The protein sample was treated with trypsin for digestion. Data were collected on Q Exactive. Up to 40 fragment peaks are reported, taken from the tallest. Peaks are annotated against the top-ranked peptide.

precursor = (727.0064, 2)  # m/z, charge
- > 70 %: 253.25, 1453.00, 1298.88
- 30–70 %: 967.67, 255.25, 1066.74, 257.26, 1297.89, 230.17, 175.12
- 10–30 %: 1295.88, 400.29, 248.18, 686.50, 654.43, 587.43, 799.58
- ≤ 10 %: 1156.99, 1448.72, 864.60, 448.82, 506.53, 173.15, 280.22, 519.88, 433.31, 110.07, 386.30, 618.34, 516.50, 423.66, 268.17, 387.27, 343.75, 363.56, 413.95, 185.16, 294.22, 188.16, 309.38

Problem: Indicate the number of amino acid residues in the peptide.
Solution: It has 9 residues.

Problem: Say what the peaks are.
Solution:
1453.00: prec
967.67: b5
1066.74: b6
230.17: whole tag
175.12: y1
686.50: b2
654.43: y6
587.43: b1
799.58: b3
448.82: b4(2+)
268.17: internal PAV
387.27: y3

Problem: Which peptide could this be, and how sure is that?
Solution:
1. [TMT6plex]-K[TMT6plex]VLPAVIVR: 99%